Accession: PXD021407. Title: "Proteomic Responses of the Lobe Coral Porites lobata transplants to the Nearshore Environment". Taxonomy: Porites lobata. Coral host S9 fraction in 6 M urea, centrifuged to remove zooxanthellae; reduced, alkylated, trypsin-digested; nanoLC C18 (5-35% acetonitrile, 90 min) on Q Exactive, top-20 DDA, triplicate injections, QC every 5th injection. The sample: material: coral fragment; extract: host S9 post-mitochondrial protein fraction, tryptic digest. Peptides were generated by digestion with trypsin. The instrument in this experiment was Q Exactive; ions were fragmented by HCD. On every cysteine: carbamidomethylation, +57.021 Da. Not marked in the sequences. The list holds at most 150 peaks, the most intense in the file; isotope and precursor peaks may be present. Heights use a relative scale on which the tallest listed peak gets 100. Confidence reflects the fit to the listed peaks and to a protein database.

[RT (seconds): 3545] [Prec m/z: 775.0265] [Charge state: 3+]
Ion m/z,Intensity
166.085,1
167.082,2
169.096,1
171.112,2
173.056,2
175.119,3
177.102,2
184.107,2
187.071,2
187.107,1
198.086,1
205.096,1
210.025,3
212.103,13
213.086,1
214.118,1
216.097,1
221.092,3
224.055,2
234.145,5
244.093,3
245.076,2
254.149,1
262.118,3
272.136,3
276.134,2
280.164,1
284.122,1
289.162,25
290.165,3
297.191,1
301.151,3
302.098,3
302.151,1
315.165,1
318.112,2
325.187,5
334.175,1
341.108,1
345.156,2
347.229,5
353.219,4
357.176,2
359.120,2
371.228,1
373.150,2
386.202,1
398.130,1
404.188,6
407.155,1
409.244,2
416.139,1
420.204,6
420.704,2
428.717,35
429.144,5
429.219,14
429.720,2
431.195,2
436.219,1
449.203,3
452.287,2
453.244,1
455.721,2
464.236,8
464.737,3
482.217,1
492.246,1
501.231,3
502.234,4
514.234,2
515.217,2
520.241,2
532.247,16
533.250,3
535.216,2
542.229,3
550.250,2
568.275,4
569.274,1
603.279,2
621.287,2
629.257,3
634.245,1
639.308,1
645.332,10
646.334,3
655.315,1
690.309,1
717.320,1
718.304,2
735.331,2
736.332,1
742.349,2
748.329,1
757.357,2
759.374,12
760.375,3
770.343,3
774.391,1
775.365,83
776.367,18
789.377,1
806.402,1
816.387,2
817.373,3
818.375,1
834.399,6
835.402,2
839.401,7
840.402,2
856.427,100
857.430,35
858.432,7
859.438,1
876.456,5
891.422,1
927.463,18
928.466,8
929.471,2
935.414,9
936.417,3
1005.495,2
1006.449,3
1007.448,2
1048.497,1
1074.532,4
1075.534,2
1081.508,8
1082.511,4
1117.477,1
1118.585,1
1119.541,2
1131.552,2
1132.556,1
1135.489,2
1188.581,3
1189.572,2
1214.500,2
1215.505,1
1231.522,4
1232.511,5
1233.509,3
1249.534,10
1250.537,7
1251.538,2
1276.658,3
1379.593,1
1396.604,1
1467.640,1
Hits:
1. YGIDATNVGDEGGFAPNIQDNR, probability 99%
Modifications: none; Molecular formula: C98H147N29O37; From protein: Enolase (PLOB_00039438, A0ABN8MYC1); Species: Porites lobata; Neutral mass: 2322.058 Da; Residues whose order the peaks leave open: Y1-G2
Assignments: 175.12 (y_1+) | 289.16 (y_2+) | 404.19 (y_3+) | 532.25 (y_4+) | 645.33 (y_5+) | 759.37 (y_6+) | 856.43 (y_7+) | 428.72 (y_7++) | 927.46 (y_8+) | 464.24 (y_8++) | 1074.53 (y_9+) | 1131.55 (y_10+) | 1188.58 (y_11+) | 221.09 (b_2+) | 334.18 (b_3+) | 449.20 (b_4+) | 520.24 (b_5+) | 621.29 (b_6+) | 735.33 (b_7+) | 834.40 (b_8+) | 891.42 (b_9+) | 1006.45 (b_10+) | 1135.49 (b_11+) | 1249.53 (b_13+) | 1396.60 (b_14+) | 1467.64 (b_15+) | 272.14 (y_2-NH3+) | 514.23 (y_4-H2O+) | 515.22 (y_4-NH3+) | 742.35 (y_6-NH3+) | 839.40 (y_7-NH3+) | 420.20 (y_7-NH3++) | 455.72 (y_8-NH3++) | 431.20 (b_4-H2O+) | 502.23 (b_5-H2O+) | 603.28 (b_6-H2O+) | 717.32 (b_7-H2O+) | 718.30 (b_7-NH3+) | 816.39 (b_8-H2O+) | 817.37 (b_8-NH3+) | 1117.48 (b_11-H2O+) | 1231.52 (b_13-H2O+) | 1232.51 (b_13-NH3+) | 492.25 (a_5+) | 806.40 (a_8+) | 169.10 (int. AP) | 171.11 (int. GI) | 173.06 (int. GD) | 177.10 (int. GF-CO) | 184.11 (int. PN-CO) | 187.07 (int. DA) | 198.09 (int. TN-H2O) | 205.10 (int. GF) | 212.10 (int. PN) | 214.12 (int. NV) | 216.10 (int. TN) | 244.09 (int. QD) | 245.08 (int. DE) | 262.12 (int. GGF) | 276.13 (int. GFA) | 302.10 (int. GDE) | 315.17 (int. TNV) | 325.19 (int. PNI) | 357.18 (int. IQD) | 359.12 (int. GDEG) | 386.20 (int. ATNV) | 453.24 (int. PNIQ) | 568.28 (int. PNIQD) | 290.17 (y_2+ 13C) | 420.70 (y_7-NH3++ 13C) | 429.22 (y_7++ 13C) | 429.72 (y_7++ 13C2) | 464.74 (y_8++ 13C) | 533.25 (y_4+ 13C) | 569.27 (int. PNIQD 13C) | 646.33 (y_5+ 13C) | 736.33 (b_7+ 13C) | 760.38 (y_6+ 13C) | 818.38 (b_8-NH3+ 13C) | 835.40 (b_8+ 13C) | 840.40 (y_7-NH3+ 13C) | 857.43 (y_7+ 13C) | 858.43 (y_7+ 13C2) | 859.44 (y_7+ 13C3) | 928.47 (y_8+ 13C) | 929.47 (y_8+ 13C2) | 1007.45 (b_10+ 13C) | 1075.53 (y_9+ 13C) | 1132.56 (y_10+ 13C) | 1233.51 (b_13-NH3+ 13C) | 1250.54 (b_13+ 13C) | 1251.54 (b_13+ 13C2)